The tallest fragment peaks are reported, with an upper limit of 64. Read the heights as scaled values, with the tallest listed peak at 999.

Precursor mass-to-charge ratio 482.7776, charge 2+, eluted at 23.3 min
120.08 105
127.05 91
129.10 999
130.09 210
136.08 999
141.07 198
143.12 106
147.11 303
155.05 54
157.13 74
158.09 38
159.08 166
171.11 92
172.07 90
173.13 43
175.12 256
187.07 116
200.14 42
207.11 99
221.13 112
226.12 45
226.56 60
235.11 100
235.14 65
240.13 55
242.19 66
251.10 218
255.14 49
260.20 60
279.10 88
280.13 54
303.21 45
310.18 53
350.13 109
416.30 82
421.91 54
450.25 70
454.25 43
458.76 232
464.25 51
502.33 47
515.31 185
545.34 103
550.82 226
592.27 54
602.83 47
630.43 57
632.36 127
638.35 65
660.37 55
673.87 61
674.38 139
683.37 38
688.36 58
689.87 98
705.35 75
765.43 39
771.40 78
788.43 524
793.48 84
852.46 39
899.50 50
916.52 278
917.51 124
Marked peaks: y1-H2O = 129.10 | y1-NH3 = 130.09 | imm. Y = 136.08 | y1 = 147.11 | b2-NH3 = 155.05 | b2 = 172.07 | y2-H2O = 242.19 | y2 = 260.20 | y4 = 502.33 | b5 = 592.27 | y5 = 630.43 | b6 = 705.35 | y6 = 793.48
First choice: GNYKEILK - 99%
Mods: none; Calculated mass: 963.5389 Da; Error: +1.8 ppm; Explained intensity: 37%; From protein: Carbohydrate ABC transporter membrane protein 1, CUT1 family (Ferpe_0194, H9UA02); Location: 61-68; Species: Fervidobacterium pennivorans; Observed mass: 963.541 Da; Cleavage: one end was not made by the enzyme

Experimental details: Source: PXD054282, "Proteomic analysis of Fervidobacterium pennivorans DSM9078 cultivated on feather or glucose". Sample organism: Fervidobacterium pennivorans DSM 9078. The sample: strain: DSM 9078; genome: CP003260. The digest was prepared with trypsin. These spectra were measured on Orbitrap Exploris 480.